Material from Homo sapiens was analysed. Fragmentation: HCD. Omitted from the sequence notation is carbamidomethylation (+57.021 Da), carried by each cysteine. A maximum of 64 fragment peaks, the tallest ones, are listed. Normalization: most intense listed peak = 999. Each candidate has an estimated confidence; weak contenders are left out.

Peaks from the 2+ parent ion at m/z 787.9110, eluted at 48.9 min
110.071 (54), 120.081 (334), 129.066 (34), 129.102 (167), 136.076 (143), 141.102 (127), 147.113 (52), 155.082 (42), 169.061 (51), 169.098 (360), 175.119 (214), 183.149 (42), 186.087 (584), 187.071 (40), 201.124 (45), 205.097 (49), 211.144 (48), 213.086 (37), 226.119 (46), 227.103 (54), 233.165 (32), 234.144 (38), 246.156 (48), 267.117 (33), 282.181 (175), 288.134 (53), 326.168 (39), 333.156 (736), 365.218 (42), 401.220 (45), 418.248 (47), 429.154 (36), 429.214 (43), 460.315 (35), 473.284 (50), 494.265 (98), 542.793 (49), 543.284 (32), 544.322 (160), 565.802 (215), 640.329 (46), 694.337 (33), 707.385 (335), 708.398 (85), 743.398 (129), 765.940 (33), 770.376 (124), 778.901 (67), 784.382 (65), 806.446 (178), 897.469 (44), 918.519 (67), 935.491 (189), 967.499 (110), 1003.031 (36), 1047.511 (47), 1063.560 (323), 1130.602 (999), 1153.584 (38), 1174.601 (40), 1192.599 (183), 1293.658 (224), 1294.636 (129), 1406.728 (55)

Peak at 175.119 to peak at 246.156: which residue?
The gap equals 71.037 and corresponds to alanine (A), which has a residue mass of 71.037.

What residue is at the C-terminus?
R, arginine.

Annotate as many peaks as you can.
136.076 is Y immonium | 141.102 is a2 | 169.098 is b2 | 175.119 is y1 | 246.156 is y2 | 282.181 is b3 | 365.218 is b4-H2O | 473.284 is y4 | 494.265 is b5-H2O | 544.322 is y5 | 640.329 is b6 | 707.385 is y6 | 778.901 is precursor-H2O 2+ | 806.446 is y7 | 935.491 is y8 | 1063.560 is y9 | 1174.601 is y10-H2O | 1192.599 is y10 | 1293.658 is y11 | 1406.728 is y12

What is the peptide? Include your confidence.
PALTEQEVYAQVAR, 0.99

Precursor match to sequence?
From the calculated m/z, 787.9123, an error of -1.6 ppm follows.

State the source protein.
Paired amphipathic helix protein Sin3a (SIN3A, Q96ST3), residues 351 to 364.